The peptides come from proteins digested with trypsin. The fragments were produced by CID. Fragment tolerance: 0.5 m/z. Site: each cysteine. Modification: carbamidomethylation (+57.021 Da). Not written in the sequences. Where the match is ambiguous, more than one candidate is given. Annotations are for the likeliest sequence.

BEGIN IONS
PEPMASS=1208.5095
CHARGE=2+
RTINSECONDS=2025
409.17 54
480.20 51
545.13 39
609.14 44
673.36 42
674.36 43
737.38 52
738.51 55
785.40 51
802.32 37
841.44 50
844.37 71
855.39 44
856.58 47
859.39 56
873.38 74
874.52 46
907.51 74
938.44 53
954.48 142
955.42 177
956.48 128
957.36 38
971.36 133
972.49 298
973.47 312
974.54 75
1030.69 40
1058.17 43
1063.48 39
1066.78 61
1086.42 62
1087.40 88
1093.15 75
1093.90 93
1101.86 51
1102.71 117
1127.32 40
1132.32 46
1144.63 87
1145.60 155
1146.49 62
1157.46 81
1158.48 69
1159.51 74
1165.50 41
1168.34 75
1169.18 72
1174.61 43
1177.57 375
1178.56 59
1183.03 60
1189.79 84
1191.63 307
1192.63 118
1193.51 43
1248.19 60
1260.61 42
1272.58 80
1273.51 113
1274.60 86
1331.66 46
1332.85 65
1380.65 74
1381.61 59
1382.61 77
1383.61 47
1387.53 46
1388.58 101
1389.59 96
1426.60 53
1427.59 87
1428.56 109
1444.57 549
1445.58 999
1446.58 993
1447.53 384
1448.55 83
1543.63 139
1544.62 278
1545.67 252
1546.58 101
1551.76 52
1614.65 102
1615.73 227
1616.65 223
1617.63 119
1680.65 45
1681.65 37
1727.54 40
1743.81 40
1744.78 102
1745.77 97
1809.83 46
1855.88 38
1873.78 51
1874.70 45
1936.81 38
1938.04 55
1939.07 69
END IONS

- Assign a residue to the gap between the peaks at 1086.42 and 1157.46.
  Delta = 71.04; match: alanine (A) (residue mass 71.04).

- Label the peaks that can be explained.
  409.17 is y3, 480.20 is y4, 545.13 is b5, 609.14 is y5, 673.36 is b6, 737.38 is y6, 785.40 is b7-NH3, 802.32 is b7, 855.39 is b8-H2O, 873.38 is b8, 874.52 is b8 M+1, 954.48 is b9-H2O, 955.42 is b9-NH3, 956.48 is b9-NH3 M+1, 971.36 is y8, 972.49 is b9, 1086.42 is y9, 1144.63 is b11, 1157.46 is y10, 1158.48 is y10 M+1, 1272.58 is y11, 1387.53 is y12, 1426.60 is y13-H2O, 1427.59 is b14-H2O, 1428.56 is b14-NH3, 1444.57 is y13, 1445.58 is b14, 1446.58 is b14 M+1, 1543.63 is y14, 1614.65 is y15, 1743.81 is y16, 1936.81 is b18

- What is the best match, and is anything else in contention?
  LTAQMQEAVGDDADSM[+15.9949]QEAM[+15.9949]SR (almost certain, 99%)

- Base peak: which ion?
  The peak at m/z 1445.58 is the ion b14, which here means the first 14 residues (LTAQMQEAVGDDAD), charge 1+.

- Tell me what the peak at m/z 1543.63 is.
  The annotation at m/z 1543.63 is y14, which stands for the last 14 residues (VGDDADSMQEAMSR), charge 1+.